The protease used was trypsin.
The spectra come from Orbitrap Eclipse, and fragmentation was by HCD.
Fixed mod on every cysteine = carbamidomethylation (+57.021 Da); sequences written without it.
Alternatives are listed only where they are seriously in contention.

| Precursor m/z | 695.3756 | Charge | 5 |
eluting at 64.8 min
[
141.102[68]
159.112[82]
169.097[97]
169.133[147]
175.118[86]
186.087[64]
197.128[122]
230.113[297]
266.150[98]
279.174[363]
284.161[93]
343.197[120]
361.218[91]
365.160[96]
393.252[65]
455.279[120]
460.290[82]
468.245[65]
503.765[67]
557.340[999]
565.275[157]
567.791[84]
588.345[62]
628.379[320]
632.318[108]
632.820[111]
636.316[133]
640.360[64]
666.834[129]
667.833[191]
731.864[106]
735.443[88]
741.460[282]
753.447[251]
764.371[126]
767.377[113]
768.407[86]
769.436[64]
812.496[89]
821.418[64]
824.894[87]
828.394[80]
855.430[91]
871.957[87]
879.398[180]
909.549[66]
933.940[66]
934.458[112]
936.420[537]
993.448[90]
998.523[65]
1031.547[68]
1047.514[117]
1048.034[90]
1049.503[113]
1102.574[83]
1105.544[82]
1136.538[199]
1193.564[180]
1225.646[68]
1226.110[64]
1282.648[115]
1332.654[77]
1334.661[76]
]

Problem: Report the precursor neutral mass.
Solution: Computed: 3471.842 Da. Method: (m/z − 1.00728) × 5.

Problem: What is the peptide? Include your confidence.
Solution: GKAHAAVWNAQEAQADFAKVLELDPALAPVVSR, confident

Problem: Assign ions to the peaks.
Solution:
169.097 → b2-NH3
169.133 → int. PV-CO
175.118 → y1
186.087 → int. NA
197.128 → int. PV
279.174 → y5²⁺
361.218 → y3
455.279 → y9²⁺
460.290 → y4
468.245 → b9²⁺
503.765 → b10²⁺
557.340 → y5
567.791 → b11²⁺
628.379 → y6
632.318 → b12²⁺
632.820 → b12²⁺ isotope
667.833 → b13²⁺
731.864 → b14²⁺
741.460 → y7
767.377 → b15²⁺
812.496 → y8
824.894 → b16²⁺
855.430 → b24³⁺
909.549 → y9
933.940 → b18²⁺
1047.514 → b20²⁺
1225.646 → y23-NH3²⁺
1282.648 → b24²⁺
1334.661 → b13

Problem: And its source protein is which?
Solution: AH receptor-interacting protein (AIP, O00170), residues 272 to 304.